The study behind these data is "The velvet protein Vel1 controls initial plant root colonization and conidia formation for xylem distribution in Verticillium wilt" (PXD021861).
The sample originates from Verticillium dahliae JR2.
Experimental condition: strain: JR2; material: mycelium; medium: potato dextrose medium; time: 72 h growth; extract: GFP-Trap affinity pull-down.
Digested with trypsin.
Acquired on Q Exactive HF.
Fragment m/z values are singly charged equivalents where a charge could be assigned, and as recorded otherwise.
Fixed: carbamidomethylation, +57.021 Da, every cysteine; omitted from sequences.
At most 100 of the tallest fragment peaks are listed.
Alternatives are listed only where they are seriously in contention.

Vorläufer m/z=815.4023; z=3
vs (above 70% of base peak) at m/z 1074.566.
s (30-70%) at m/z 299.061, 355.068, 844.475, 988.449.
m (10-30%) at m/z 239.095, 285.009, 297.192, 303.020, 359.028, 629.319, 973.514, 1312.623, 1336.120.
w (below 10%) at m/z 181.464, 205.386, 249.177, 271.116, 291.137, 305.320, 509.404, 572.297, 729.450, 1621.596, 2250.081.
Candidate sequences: {"LTSQAAGPAEGQCVTEDAEAVVIK": "very likely, 90%"}
Modifications: only the fixed ones; Mass error: -2.0 ppm; Share of listed intensity explained: 37%; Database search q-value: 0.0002; From protein: Copper acquisition factor BIM1-like domain-containing protein (BJF96_g786, A0A2J8F471); Location: 152-175; Species: Verticillium dahliae; Observed mass: 2443.185 Da
Matched peaks: 729.45 (y7); 844.48 (y8); 973.51 (y9); 1074.57 (y10); 572.30 (b6); 629.32 (b7)